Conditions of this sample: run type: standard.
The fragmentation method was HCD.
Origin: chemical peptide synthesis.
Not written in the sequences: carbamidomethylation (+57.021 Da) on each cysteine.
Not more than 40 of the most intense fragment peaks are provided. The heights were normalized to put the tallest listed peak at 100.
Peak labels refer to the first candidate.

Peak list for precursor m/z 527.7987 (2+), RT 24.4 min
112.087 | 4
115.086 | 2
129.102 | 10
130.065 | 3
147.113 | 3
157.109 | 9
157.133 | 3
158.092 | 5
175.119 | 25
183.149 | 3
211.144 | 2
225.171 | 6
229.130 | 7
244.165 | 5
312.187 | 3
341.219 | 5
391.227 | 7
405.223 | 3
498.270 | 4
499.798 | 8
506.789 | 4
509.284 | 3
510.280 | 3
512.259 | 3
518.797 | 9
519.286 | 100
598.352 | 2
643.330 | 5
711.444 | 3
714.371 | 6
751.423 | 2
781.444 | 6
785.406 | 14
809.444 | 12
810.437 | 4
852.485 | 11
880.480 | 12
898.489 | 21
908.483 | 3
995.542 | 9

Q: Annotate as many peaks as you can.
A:
- Imm-R-NH3, 112.087
- y1-H2O+, 157.109
- y1-NH3+, 158.092
- y1+, 175.119
- y2-NH3+, 229.130
- b7++, 312.187
- b8++, 405.223
- b6-NH3+, 509.284
- y4-NH3+, 512.259
- precursor-H2O++, 518.797
- precursor-NH3++, 519.286
- y6+, 643.330
- y7+, 714.371
- a8+, 781.444
- y8+, 785.406
- b8+, 809.444
- a9+, 852.485
- b9+, 880.480
- y9+, 898.489

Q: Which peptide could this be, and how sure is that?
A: RLAAGGPWAR (confidence 99%)

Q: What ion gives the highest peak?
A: At m/z 519.286: precursor-NH3++, corresponding to the whole peptide after loss of ammonia.

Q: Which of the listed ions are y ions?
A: y1, y6, y7, y8 and y9.

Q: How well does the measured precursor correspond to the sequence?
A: m/z calculated: 527.7989. Resulting error: -0.3 ppm.

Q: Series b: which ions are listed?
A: b7, b8 and b9.